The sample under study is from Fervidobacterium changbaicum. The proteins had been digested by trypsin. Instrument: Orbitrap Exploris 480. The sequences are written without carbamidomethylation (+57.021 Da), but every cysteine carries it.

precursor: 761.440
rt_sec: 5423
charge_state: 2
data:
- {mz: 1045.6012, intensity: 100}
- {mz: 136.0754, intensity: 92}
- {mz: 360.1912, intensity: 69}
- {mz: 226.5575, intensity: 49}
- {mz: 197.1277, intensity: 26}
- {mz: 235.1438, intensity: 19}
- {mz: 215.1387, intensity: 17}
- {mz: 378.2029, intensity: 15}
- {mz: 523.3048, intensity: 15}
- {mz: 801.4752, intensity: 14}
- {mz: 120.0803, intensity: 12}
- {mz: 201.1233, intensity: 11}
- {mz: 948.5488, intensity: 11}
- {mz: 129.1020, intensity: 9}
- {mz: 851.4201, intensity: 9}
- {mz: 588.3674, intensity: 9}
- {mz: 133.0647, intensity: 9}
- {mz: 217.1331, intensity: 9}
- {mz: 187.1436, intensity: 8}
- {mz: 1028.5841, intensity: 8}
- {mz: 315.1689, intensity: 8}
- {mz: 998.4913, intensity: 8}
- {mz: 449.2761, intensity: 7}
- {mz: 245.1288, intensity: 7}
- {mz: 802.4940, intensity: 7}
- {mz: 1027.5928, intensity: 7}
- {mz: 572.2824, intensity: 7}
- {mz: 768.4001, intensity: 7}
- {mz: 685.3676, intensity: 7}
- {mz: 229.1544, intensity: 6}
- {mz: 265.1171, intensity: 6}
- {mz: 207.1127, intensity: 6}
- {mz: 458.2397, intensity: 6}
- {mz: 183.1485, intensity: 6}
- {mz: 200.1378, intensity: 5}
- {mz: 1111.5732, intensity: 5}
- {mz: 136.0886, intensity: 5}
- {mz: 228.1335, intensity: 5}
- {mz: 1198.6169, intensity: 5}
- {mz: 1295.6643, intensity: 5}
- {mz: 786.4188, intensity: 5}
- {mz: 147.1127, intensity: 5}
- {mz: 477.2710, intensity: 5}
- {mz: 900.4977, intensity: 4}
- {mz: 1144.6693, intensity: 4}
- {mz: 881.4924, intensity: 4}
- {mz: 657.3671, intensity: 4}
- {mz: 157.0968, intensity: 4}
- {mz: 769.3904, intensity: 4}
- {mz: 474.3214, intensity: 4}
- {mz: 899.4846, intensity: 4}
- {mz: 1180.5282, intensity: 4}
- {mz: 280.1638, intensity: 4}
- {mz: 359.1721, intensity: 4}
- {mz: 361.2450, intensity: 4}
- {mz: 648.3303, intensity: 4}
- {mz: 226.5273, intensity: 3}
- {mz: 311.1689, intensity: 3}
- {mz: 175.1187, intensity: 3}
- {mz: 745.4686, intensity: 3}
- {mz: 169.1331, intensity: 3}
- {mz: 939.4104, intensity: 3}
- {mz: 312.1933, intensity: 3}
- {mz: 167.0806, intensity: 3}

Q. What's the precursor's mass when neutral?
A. (m/z − 1.00728) × 2 = 1520.865 Da.

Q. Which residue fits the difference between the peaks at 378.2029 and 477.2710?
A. It works out to 99.0681, which fits valine (V) (residue mass 99.0684).

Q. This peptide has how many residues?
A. 14 residues in total.

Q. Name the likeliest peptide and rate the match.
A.
- ITYVPFGGVNLTLK (high)

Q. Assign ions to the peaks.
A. 147.1127: y1, 361.2450: y3, 474.3214: y4, 588.3674: y5, 801.4752: y8, 948.5488: y9, 1045.6012: y10, 523.3048: y10^2+, 1144.6693: y11, 215.1387: b2, 378.2029: b3, 477.2710: b4, 129.1020: y1-18, 1027.5928: y10-18, 1028.5841: y10-17, 197.1277: b2-18, 360.1912: b3-18, 187.1436: a2, 449.2761: a4, 157.0968: int(GV), 200.1378: int(NL-28), 217.1331: int(PF-28), 228.1335: int(NL), 245.1288: int(PF), 265.1171: int(TY), 359.1721: int(PFGG), 458.2397: int(PFGGV), 572.2824: int(PFGGVN), 120.0803: imm(F), 136.0754: imm(Y)

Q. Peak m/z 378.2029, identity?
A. m/z 378.2029 is due to b3, that is, the first 3 residues (ITY), charge 1+.